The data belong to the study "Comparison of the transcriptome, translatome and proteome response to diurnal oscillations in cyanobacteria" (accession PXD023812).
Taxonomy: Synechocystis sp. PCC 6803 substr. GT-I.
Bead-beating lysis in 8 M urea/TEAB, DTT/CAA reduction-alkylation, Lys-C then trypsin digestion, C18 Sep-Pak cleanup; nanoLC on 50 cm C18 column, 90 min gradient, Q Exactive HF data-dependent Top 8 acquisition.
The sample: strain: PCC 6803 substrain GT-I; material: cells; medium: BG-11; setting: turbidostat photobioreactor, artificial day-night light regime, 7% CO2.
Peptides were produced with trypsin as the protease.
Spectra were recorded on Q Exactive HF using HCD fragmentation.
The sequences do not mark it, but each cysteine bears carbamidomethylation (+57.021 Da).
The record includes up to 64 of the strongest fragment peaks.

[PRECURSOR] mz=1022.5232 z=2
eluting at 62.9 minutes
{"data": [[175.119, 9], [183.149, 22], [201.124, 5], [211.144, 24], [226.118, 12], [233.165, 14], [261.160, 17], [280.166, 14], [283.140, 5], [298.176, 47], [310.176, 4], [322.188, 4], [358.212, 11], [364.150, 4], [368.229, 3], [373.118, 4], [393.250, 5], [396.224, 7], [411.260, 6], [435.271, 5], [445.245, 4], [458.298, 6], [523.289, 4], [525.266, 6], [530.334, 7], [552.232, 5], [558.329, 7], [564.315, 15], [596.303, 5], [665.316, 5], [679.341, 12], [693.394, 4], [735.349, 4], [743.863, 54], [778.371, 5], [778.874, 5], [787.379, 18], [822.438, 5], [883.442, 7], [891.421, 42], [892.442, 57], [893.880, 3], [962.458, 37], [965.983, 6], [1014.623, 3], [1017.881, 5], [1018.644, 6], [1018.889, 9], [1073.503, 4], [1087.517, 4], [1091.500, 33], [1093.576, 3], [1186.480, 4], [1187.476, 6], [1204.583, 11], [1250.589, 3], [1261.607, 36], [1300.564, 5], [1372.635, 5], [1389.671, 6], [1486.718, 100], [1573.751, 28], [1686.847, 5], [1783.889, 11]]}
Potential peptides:
1. LFPLSPQGLEAPDDEIFR (99%)
Molecular formula: C94H142N22O29
Monoisotopic mass: 2043.0313 Da
Error: +0.3 ppm
Intensity explained: 87%
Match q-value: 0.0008
Protein: ATP synthase gamma chain (atpG, P17253)
Residues: 190-207
Taxon: Synechocystis sp.
Neutral mass: 2043.032 Da
Specificity: one end was not made by the enzyme
Order not shown by the fragments: P12-D13
Assignments:
* 175.119 = y1
* 322.188 = y2
* 435.271 = y3
* 564.315 = y4
* 679.341 = y5
* 891.421 = y7
* 962.458 = y8
* 1091.500 = y9
* 1204.583 = y10
* 1261.607 = y11
* 1389.671 = y12
* 1486.718 = y13
* 743.863 = y13²⁺
* 1573.751 = y14
* 787.379 = y14²⁺
* 1686.847 = y15
* 1783.889 = y16
* 892.442 = y16²⁺
* 965.983 = y17²⁺
* 261.160 = b2
* 358.212 = b3
* 558.329 = b5
* 1372.635 = y12-NH3
* 735.349 = y13-NH3²⁺
* 778.371 = y14-H2O²⁺
* 883.442 = y16-H2O²⁺
* 233.165 = a2
* 530.334 = a5
* 183.149 = int. PL-CO
* 201.124 = int. LS
* 211.144 = int. PL
* 226.118 = int. PQ
* 280.166 = int. PLS-H2O
* 283.140 = int. PQG
* 298.176 = int. PLS
* 396.224 = int. PQGL
* 445.245 = int. FPLS
* 523.289 = int. PLSPQ
* 525.266 = int. PQGLE
* 596.303 = int. PQGLEA
* 778.874 = y14-H2O²⁺ iso1